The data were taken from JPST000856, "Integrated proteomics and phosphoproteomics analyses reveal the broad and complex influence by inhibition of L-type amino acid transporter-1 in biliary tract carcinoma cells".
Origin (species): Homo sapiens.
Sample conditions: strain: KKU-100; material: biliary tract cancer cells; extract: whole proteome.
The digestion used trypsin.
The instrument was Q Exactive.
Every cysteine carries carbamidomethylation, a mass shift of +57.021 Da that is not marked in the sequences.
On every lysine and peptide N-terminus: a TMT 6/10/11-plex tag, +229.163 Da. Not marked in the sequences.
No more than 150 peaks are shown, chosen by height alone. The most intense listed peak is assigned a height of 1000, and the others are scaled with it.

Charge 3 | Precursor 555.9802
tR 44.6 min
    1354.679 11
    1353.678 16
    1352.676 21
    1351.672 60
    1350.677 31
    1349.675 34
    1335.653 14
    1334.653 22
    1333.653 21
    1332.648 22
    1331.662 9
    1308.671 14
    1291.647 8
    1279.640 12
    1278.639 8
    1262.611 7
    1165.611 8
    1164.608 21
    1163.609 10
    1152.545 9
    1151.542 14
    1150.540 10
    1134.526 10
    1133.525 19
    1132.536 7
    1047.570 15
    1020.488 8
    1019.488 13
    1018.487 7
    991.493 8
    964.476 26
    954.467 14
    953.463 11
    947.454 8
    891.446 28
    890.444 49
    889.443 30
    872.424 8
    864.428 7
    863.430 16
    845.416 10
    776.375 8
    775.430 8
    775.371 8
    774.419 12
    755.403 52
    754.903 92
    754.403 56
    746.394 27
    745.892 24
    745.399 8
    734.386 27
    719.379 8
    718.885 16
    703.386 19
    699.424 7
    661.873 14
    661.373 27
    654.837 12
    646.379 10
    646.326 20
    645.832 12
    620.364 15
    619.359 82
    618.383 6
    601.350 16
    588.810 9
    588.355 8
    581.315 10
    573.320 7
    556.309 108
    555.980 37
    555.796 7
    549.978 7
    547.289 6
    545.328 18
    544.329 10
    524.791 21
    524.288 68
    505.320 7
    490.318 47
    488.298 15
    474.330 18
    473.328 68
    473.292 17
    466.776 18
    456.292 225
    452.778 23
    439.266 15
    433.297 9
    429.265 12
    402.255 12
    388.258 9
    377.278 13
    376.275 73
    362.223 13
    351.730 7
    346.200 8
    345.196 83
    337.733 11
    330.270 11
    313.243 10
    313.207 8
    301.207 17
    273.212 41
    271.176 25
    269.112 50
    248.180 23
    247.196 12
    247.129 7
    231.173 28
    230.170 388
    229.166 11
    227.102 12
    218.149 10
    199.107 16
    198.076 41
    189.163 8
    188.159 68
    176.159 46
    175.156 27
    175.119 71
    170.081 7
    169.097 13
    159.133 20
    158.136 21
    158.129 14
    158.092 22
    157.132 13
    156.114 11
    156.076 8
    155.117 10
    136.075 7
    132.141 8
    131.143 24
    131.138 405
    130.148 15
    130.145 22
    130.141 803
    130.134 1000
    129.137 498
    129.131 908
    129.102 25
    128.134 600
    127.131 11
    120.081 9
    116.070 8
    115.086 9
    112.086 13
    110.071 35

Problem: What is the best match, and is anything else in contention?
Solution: DKTEDENK
Chance of being right: 99%

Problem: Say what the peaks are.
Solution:
ion	m/z
y1	376.275
y2	490.318
y3	619.359
y4	734.386
y5	863.430
y6	964.476
y7++	661.373
b1	345.196
b2++	351.730
b3++	402.255
b4++	466.776
b5	1047.570
b5++	524.288
b6++	588.810
b7++	645.832
y2-NH3	473.292
y3-H2O	601.350
y5-H2O	845.416
y6-NH3	947.454
p-H2O+++	549.978
p+++	555.980
internal KTE	588.355
internal KTED	703.386
whole tag	230.170
reporter	127.131
reporter	128.134
reporter	129.131
reporter	129.137
reporter	130.134
reporter	130.141
reporter	130.145
reporter	130.148
reporter	131.138
reporter	131.143
reporter iso1	132.141
whole tag iso1	231.173
b1 iso1	346.200
y1 iso1	377.278
b5++ iso1	524.791
y3 iso1	620.364
y7++ iso1	661.873
y5 iso1	864.428